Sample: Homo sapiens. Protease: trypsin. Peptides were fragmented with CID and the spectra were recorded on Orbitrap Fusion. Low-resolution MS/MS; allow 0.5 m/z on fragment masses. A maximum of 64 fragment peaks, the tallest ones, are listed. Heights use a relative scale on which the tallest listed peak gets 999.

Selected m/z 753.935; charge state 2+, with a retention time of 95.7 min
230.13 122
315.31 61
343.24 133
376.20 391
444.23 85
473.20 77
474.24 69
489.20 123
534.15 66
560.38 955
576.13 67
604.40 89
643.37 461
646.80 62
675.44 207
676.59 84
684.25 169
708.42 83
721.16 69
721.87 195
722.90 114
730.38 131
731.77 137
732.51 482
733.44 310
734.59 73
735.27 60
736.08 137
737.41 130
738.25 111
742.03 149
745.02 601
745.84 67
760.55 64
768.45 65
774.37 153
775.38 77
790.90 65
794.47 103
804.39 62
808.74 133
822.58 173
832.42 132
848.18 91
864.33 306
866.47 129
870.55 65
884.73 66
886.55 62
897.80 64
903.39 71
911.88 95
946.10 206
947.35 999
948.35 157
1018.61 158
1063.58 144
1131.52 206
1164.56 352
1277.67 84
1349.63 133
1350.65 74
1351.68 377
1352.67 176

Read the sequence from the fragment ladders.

The neutral mass of the precursor (m/z 753.935, 2+) is 1505.855 Da.

y series, read from the C-terminus, starting from water plus a proton (19.018):
y1 376.20: +357.18 = K(+229.16)
y2 489.20: +113.00 = L/I
y3 560.38: +71.18 = A
y4 675.44: +115.06 = D
y5 774.37: +98.93 = V
y6 903.39: +129.02 = E
y7 1063.58: +160.19 = C(+57.02)
y8 1164.56: +100.98 = T
Spacing between the final y ion and MH+: 342.30 = L/I with the terminal +229.16

In the b series, reading runs from the N-terminus and begins at a proton (1.007):
b1 343.24: +342.23 = L/I with the terminal +229.16
b2 444.23: +100.99 = T
b3 604.40: +160.17 = C(+57.02)
b5 832.42: +228.02 = possibly D + L/I, or E + V, or M + P, or N + N (order not shown)
b6 947.35: +114.93 = D
b7 1018.61: +71.26 = A
b8 1131.52: +112.91 = L/I
MH+ - H2O - last b ion: 357.33 = K(+229.16)

This spectrum was matched to [+229.1629]-LTC[+57.0215]EVDALK[+229.1629], which has a computed mass of 1505.853 Da. The masses do not tell L from I, so that choice is not read from the ladders.

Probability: 99%
Annotation:
947.35 b6
560.38 y3
745.02 precursor-H2O++
376.20 y1
1164.56 y8
675.44 y4
1131.52 b8
1018.61 b7
948.35 b6 iso1
774.37 y5
1063.58 y7
343.24 b1
832.42 b5
489.20 y2
604.40 b3
444.23 b2
676.59 y4 iso1
775.38 y5 iso1
903.39 y6
886.55 y6-NH3
804.39 a5
315.31 a1